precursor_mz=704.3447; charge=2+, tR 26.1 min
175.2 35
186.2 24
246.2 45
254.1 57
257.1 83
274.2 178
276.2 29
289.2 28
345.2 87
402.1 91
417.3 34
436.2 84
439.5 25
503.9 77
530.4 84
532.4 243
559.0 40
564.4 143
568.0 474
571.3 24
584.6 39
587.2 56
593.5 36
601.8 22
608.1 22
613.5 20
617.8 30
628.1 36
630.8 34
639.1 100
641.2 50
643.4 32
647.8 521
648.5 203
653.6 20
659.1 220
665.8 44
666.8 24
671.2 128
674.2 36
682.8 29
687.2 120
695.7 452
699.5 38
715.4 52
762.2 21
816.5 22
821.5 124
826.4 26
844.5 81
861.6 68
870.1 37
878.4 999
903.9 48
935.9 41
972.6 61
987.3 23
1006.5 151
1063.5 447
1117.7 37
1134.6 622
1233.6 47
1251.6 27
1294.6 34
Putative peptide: LC(+57.02)AGKGQEKC(+57.02)TR (prob. 99%)
Mods: carbamidomethylation on C2 and carbamidomethylation on C10
Elemental formula: C55H98N20O19S2
Calculated mass: 1406.6759 Da
Precursor error: -0.7 ppm
Matched intensity: 76%
Cleavages seen: 11 of 11
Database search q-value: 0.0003
Observed mass: 1406.675 Da
Stretches of unproven order: none
Interpreted peaks: 175.2: y1, 246.2: a2, 257.1: b2-NH3, 274.2: b2, 276.2: y2, 345.2: b3, 402.1: b4, 436.2: y3, 503.9: y8^2, 530.4: b5, 532.4: y9^2, 564.4: y4, 568.0: y10^2, 587.2: b6, 639.1: y11-H2O^2, 647.8: y11^2, 695.7: precursor-H2O^2, 715.4: b7, 821.5: y6, 826.4: b8-H2O, 844.5: b8, 878.4: y7, 972.6: b9, 1006.5: y8, 1063.5: y9, 1117.7: y10-NH3, 1134.6: y10, 1233.6: b11, 1294.6: y11

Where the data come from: This one is from Pogona vitticeps. Proteins were subjected to digestion with trypsin. MS/MS acquired on Orbitrap Fusion Lumos. Low-resolution MS/MS; allow 0.5 m/z on fragment masses.